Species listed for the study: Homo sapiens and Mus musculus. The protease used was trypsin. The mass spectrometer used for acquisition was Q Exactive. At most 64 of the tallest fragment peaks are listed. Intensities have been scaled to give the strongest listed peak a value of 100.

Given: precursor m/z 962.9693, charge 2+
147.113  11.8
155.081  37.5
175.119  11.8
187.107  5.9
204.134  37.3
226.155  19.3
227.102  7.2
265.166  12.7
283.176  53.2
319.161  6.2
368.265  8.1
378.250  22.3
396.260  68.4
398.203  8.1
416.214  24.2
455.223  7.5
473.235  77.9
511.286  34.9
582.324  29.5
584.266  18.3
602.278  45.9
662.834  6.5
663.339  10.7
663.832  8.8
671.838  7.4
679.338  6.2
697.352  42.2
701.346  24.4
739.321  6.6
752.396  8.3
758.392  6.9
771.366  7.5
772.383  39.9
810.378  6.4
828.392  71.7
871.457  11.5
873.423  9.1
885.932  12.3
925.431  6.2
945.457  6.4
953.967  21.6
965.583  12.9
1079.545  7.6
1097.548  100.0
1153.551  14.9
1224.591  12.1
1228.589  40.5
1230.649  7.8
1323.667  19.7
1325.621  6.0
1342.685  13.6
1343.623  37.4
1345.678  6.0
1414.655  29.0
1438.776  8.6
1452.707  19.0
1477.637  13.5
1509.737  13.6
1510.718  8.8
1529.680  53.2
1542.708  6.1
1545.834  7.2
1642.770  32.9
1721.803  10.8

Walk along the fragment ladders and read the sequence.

Neutral precursor mass: 1923.924 Da, from m/z 962.9693 at charge 2+.

y ladder (C-terminus first), start = water + proton (19.018):
y1 147.113: +128.095 = K
y2 204.134: +57.021 = G
y3 319.161: +115.027 = possibly D
y4 416.214: +97.053 = P
y5 473.235: +57.021 = G
y6 602.278: +129.043 = E
y7 701.346: +99.068 = V
y8 772.383: +71.037 = A
y9 871.457: +99.074 = V
y11 1097.548: +226.091 = a gap (could be E + P, in either order)
y12 1228.589: +131.041 = M
y13 1343.623: +115.034 = D
y14 1414.655: +71.032 = A
y15 1529.680: +115.025 = D
y16 1642.770: +113.090 = L/I
From the last y ion to the intact peptide (MH+): 282.16 = an unresolved gap

Stepping through the b ions from the N-terminus, beginning from a proton (1.007):
b2 155.081: +154.074 = a gap (could be G + P, in either order)
b3 283.176: +128.095 = K
b4 396.260: +113.084 = L/I
b5 511.286: +115.026 = D
b6 582.324: +71.038 = A
b7 697.352: +115.028 = D
b8 828.392: +131.040 = M
b? 1153.551: +325.159 = an unresolved gap
b? 1224.591: +71.040 = A
b? 1323.667: +99.076 = V
b? 1452.707: +129.040 = E
b? 1509.737: +57.030 = G
b? 1721.803: +212.066 = a gap (could be D + P, in either order)
Final b -> MH+ less water: 185.12 = a gap (could be G + K, in either order)

These singly charged ions give only part of the sequence: [gap 154.074]KLDADM[gap 226.091]VAVEGP[gap 115.027]GK. I and L are not distinguished.

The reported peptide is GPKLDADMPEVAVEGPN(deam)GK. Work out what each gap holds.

154.074: GP, 154.074 by calculation
226.091: PE, 226.095 by calculation
115.027: N(deam), 115.027 by calculation
Whole peptide: calculated 1923.925 Da, measured 1923.924.

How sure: firm, 99%
Ions assigned:
y1: 147.113
b2: 155.081
y2-NH3: 187.107
y2: 204.134
int(PK): 226.155
int(PE): 227.102
b3-H2O: 265.166
b3: 283.176
y3: 319.161
a4: 368.265
b4-H2O: 378.250
b4: 396.260
y4-H2O: 398.203
y4: 416.214
y5: 473.235
b5: 511.286
b6: 582.324
y6-H2O: 584.266
y6: 602.278
b7-H2O: 679.338
b7: 697.352
y7: 701.346
y8: 772.383
b8-H2O: 810.378
b8: 828.392
y9: 871.457
y17^2+: 885.932
precursor-H2O^2+: 953.967
y11-H2O: 1079.545
y11: 1097.548
b11: 1153.551
b12: 1224.591
y12: 1228.589
b13: 1323.667
y13: 1343.623
y14: 1414.655
b14: 1452.707
b15: 1509.737
y15: 1529.680
y16: 1642.770
b17: 1721.803